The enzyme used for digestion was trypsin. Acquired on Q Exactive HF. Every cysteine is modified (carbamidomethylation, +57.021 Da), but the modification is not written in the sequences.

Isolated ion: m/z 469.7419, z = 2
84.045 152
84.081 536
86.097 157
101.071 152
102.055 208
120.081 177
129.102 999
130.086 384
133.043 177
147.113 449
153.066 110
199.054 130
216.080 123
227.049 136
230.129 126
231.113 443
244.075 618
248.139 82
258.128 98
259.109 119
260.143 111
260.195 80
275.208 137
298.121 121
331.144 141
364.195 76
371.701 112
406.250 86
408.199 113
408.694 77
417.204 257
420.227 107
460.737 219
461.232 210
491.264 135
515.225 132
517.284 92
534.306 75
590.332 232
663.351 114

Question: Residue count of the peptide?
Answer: A total of 7 residues.

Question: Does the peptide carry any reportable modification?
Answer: No, there is none to report.

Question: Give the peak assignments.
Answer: 147.11 -> y1 | 275.21 -> y2 | 406.25 -> y3 | 534.31 -> y4 | 663.35 -> y5 | 129.10 -> y1-H2O | 130.09 -> y1-NH3 | 517.28 -> y4-NH3 | 258.13 -> b2-H2O | 259.11 -> b2-NH3 | 515.23 -> b4-H2O | 101.07 -> a1 | 248.14 -> a2 | 460.74 -> precursor-H2O²⁺ | 461.23 -> precursor-NH3²⁺ | 84.05 -> imm E-H2O | 84.08 -> imm K-NH3 | 102.06 -> imm E | 120.08 -> imm F

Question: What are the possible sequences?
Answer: QFEQMKK
Match probability: 0.99

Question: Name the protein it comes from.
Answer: VWFA domain-containing protein (DPMN_154695, A0A9D4J5Z2), residues 55 to 61.

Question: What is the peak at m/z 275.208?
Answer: Peak m/z 275.208 -> y2: the last 2 residues (KK), charge 1+.

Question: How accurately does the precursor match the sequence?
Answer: Compared with the calculated m/z (469.7418), the error amounts to +0.1 ppm.

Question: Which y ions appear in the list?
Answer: y1, y2, y3, y4 and y5.